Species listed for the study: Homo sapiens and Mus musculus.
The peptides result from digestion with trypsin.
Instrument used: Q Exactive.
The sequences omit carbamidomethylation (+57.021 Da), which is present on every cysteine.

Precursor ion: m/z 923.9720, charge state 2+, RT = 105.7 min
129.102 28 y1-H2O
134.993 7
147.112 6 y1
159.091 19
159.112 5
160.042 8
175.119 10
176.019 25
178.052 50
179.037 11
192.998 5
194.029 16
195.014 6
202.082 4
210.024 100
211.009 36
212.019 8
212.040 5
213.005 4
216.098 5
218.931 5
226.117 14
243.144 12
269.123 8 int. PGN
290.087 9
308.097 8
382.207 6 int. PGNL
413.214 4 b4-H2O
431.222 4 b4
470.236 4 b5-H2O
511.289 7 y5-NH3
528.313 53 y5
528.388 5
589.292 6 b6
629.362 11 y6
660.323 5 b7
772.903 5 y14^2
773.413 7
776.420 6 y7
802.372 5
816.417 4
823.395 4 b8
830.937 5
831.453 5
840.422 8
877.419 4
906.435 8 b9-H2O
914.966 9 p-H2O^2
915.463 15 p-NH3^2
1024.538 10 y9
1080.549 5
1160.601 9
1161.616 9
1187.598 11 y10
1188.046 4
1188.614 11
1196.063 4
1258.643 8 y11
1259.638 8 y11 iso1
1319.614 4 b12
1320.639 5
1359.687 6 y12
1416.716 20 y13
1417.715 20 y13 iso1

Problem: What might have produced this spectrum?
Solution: STNKGTAYTFFTPGNLK [very high, 99%]

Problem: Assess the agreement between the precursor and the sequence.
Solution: By calculation the m/z is 923.9703, which means an error of +1.8 ppm.

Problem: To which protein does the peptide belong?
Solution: Probable ATP-dependent RNA helicase DDX17 (DDX17, Q92841, Homo sapiens), residues 512 to 528; it is shared, with other genes numbering 1.

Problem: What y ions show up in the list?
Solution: y1, y5, y6, y7, y9, y10, y11, y12, y13 and y14.

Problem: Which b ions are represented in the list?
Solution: b4, b6, b7, b8 and b12.